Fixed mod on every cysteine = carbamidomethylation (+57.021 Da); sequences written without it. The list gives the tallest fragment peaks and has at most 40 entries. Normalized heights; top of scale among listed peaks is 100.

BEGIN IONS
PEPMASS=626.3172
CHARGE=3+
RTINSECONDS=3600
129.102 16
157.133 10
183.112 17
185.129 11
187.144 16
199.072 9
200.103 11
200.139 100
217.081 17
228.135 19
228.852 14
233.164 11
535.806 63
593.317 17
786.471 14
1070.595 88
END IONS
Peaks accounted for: internal DT-H2O (199.072) | a2 (200.139) | internal DT (217.081) | b2 (228.135) | y8 2+ (535.806) | y9 2+ (593.317) | y8 (1070.595)
Best candidate: NLFDTTDPEIEKLWR
Chance of being right: 60%
Other possibilities: none found

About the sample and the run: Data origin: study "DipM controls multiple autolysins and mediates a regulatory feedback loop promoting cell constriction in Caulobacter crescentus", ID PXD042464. The sample was sourced from Caulobacter vibrioides. Sample details: strain: NA1000 derivative; material: cells; extract: anti-FLAG co-immunoprecipitation after formaldehyde crosslinking. The protease used was trypsin. Data were collected with HCD fragmentation on Q Exactive Plus.